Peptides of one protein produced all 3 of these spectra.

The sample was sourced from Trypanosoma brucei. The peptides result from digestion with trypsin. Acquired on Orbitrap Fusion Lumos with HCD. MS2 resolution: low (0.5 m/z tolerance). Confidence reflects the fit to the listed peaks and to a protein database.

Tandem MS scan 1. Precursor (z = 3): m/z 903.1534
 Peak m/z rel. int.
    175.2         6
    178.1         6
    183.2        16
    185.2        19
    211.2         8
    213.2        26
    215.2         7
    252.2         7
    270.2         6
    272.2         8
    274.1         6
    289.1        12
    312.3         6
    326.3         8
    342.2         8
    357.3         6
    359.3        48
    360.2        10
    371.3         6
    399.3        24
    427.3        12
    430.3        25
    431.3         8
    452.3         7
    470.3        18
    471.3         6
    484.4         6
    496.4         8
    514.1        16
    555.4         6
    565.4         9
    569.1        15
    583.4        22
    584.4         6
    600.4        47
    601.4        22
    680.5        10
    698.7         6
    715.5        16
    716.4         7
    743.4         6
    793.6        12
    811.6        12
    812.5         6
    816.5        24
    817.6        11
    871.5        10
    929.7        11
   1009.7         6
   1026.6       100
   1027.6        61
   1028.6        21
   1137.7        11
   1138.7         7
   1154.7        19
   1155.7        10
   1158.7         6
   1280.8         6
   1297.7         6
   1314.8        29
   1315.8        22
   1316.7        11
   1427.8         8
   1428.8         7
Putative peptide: VLLTSSPIPTAEALC(+57.02)QPLTDGLAPSR
Probability: 0.99
Assigned peaks: 175.2 = y1, 185.2 = a2, 213.2 = b2, 272.2 = y5++, 326.3 = b3, 342.2 = y3-NH3, 359.3 = y3, 360.2 = y3 isotope, 427.3 = b4, 430.3 = y4, 431.3 = y4 isotope, 496.4 = b5-H2O, 514.1 = y10++, 583.4 = b6-H2O or y6-NH3, 600.4 = y6, 680.5 = b7-H2O, 715.5 = y7, 716.4 = y7 isotope, 793.6 = b8-H2O, 811.6 = b8, 812.5 = b8 isotope, 816.5 = y8, 817.6 = y8 isotope, 929.7 = y9, 1009.7 = b10, 1026.6 = y10, 1027.6 = y10 isotope, 1137.7 = y11-NH3, 1138.7 = y11-NH3 isotope, 1154.7 = y11, 1155.7 = y11 isotope, 1280.8 = b13, 1297.7 = y12-NH3, 1314.8 = y12, 1315.8 = y12 isotope, 1427.8 = y13, 1428.8 = y13 isotope

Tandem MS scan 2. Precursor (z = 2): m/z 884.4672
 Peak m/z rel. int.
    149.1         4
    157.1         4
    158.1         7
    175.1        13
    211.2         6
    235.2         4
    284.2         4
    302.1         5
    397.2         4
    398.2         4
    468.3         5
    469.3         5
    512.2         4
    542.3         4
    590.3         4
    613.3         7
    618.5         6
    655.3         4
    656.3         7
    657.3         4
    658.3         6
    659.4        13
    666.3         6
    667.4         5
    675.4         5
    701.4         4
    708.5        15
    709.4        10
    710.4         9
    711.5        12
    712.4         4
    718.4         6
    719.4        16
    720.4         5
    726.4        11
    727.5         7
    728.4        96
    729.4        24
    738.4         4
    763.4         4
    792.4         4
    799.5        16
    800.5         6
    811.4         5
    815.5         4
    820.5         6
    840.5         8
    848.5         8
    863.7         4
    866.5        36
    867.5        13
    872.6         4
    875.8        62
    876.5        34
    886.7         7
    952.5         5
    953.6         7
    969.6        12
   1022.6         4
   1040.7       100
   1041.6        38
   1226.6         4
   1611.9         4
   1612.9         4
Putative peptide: RVQSAADAPGPQGALSSR
Probability: 0.99
Assigned peaks: 157.1 = y1-H2O, 158.1 = y1-NH3, 175.1 = y1, 542.3 = b5, 590.3 = y6, 613.3 = b6, 701.4 = y7-NH3, 711.5 = b7-NH3, 712.4 = b7-NH3 isotope, 718.4 = y7, 728.4 = b7, 729.4 = b7 isotope, 799.5 = b8, 800.5 = b8 isotope, 815.5 = y8, 872.6 = y9, 875.8 = precursor-H2O++, 952.5 = y10-NH3, 953.6 = b10, 969.6 = y10, 1040.7 = y11, 1041.6 = y11 isotope, 1226.6 = y13, 1611.9 = y17, 1612.9 = y17 isotope

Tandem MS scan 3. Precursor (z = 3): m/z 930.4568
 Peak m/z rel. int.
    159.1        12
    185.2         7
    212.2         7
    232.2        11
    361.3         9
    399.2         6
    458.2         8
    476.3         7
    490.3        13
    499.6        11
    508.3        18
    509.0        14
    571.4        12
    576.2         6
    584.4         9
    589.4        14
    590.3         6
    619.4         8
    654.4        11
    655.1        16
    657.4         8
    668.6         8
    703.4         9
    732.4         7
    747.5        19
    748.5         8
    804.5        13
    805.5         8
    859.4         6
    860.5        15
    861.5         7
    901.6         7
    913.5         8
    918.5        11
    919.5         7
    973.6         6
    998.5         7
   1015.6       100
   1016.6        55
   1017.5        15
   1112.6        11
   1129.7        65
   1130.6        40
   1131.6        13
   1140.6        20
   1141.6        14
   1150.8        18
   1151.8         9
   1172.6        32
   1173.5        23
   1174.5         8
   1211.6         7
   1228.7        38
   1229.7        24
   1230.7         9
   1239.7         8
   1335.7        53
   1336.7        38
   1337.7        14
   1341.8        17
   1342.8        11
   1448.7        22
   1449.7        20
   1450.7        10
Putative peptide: SDWSLKPDADGYIIVNPNTNVEEGR
Probability: 0.99
Assigned peaks: 159.1 = imm(W), 185.2 = b2-H2O, 232.2 = y2, 361.3 = y3, 458.2 = b4-H2O, 476.3 = b4, 490.3 = y4, 508.3 = y9++, 571.4 = b5-H2O or y5-H2O, 589.4 = y5 or b5, 668.6 = b12++, 703.4 = y6, 804.5 = y7, 805.5 = y7 isotope, 918.5 = y8, 919.5 = y8 isotope, 998.5 = y9-NH3, 1015.6 = y9, 1016.6 = y9 isotope, 1112.6 = y10-NH3, 1129.7 = y10, 1130.6 = y10 isotope, 1150.8 = b21++, 1172.6 = b11, 1173.5 = b11 isotope, 1211.6 = y11-NH3, 1228.7 = y11, 1229.7 = y11 isotope, 1335.7 = b12, 1336.7 = b12 isotope, 1341.8 = y12, 1342.8 = y12 isotope, 1448.7 = b13, 1449.7 = b13 isotope

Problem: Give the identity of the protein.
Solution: REH2 DRSM domain-containing protein (Tb03.26J7.370, Q580M1).